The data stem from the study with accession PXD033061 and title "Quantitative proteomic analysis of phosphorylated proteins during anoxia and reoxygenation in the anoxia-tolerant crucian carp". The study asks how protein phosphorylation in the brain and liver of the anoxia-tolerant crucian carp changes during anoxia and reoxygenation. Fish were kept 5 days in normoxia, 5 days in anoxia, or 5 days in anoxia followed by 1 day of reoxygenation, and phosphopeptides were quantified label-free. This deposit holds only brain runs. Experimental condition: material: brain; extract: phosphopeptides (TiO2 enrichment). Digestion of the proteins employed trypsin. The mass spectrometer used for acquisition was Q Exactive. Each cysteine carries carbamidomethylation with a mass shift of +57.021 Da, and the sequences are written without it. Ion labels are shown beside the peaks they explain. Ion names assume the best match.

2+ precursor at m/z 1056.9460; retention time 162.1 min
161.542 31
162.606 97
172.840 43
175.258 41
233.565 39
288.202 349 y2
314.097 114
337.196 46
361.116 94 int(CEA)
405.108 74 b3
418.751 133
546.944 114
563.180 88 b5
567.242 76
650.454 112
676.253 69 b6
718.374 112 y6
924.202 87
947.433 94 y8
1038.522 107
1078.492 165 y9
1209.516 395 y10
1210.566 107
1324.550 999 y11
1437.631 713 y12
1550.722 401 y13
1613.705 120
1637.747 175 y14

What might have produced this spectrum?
{"DCEASLIDMMNDSVEDLR": "99%"}

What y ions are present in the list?
y2, y6, y8, y9, y10, y11, y12, y13 and y14.

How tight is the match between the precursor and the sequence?
The theoretical value, m/z 1056.9478, yields a relative error of -1.7 ppm.